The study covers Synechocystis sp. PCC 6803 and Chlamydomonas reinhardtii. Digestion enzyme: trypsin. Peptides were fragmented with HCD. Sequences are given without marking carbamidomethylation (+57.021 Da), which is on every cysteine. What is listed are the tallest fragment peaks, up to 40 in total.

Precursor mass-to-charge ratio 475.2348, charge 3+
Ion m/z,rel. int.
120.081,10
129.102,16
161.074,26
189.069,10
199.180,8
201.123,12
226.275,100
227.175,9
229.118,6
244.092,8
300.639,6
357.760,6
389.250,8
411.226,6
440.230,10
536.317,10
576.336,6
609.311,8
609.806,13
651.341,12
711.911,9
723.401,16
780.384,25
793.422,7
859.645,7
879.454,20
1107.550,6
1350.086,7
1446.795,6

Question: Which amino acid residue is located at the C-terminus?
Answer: Lysine (K).

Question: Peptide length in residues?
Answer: 12 amino acid residues.

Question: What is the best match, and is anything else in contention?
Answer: {"GMQDLVEDFKNK": "99%"}

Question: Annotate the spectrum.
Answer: 120.081 Imm-F, 129.102 y1-H2O+, 161.074 a2+, 189.069 b2+, 389.250 y3+, 440.230 y7++, 536.317 y4+, 609.311 y10-H2O++, 609.806 y10-NH3++, 651.341 y5+, 780.384 y6+, 879.454 y7+

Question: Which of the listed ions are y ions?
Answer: y3, y4, y5, y6 and y7.

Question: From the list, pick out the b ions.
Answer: b2.

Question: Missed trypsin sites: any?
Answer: Cleavage was missed after K10, for a total of 1.